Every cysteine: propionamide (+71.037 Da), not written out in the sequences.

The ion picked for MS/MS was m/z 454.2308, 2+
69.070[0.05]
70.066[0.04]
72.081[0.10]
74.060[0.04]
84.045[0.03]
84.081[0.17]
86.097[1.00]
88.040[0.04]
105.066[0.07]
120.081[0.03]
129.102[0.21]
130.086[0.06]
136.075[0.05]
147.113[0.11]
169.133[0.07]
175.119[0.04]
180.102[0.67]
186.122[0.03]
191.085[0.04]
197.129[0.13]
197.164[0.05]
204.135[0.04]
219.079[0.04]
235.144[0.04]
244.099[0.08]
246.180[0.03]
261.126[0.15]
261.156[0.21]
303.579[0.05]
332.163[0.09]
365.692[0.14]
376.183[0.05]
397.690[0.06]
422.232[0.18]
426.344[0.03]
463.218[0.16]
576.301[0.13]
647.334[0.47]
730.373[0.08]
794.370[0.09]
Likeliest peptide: IM(ox)ALSDGGK
Chance of being right: 0.99
Modifications: oxidation on M2
Molecular formula: C37H66N10O14S
Calculated mass: 906.4481 Da
Precursor error: -1.1 ppm
Cleavages seen: 8 of 8
Source protein: Calbindin (CALB1, P04467)
Protein positions: 238-246
Observed mass: 906.447 Da
Cleavage: one end was not made by the enzyme
Stretches of unproven order: none
What each peak is: y1 (147.113), y2 (204.135), y3 (261.156), y4 (376.183), y5 (463.218), y6 (576.301), y7 (647.334), y8 (794.370), y8^2 (397.690), b2 (261.126), b3 (332.163), y1-H2O (129.102), y1-NH3 (130.086), y2-H2O (186.122), y8-CH4SO (730.373), y8-CH4SO^2 (365.692), b2-CH4SO (197.129), precursor-CH4SO^2 (422.232), int(M(ox)A-CO) (191.085), int(M(ox)A) (219.079), imm(K-NH3) (84.081), imm(L/I) (86.097), imm(D) (88.040)

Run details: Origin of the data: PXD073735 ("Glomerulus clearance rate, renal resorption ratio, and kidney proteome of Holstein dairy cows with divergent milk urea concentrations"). Species sampled: Bos taurus. Recorded for this sample: strain: German Holstein; material: kidney cortex and medulla; medium: total mixed ration, 15% crude protein. Digest: trypsin. These spectra were measured on Q Exactive HF.